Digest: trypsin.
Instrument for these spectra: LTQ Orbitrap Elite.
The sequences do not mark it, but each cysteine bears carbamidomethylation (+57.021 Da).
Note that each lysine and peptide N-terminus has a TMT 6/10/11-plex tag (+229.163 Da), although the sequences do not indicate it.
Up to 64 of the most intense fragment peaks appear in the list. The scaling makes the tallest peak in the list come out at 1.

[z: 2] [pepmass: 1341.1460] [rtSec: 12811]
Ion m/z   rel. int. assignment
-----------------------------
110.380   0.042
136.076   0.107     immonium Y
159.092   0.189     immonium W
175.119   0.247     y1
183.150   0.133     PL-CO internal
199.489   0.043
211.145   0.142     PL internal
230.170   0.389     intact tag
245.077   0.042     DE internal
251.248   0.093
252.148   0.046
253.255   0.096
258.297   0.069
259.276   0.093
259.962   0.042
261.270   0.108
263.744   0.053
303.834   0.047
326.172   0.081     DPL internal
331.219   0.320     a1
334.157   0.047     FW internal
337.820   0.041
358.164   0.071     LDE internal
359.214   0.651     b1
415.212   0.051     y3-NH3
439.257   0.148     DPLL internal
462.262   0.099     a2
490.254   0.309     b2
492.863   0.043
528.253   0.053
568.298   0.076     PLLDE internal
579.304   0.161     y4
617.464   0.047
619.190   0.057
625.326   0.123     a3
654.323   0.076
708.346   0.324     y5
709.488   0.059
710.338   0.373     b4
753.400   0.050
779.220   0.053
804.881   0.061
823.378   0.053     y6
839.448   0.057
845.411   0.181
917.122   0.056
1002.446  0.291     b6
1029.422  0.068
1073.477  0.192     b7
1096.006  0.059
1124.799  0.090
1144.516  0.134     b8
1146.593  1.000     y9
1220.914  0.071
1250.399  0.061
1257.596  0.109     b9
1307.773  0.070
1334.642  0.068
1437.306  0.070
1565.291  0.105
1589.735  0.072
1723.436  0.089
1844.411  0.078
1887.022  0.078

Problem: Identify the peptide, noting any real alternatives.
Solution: EMYGYEAALYDPLLDEFWAR 99%

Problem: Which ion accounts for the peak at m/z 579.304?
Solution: The signal at m/z 579.304 is annotated y4: the last 4 residues (FWAR), charge 1+.

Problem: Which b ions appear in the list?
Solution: b1, b2, b4, b6, b7, b8 and b9.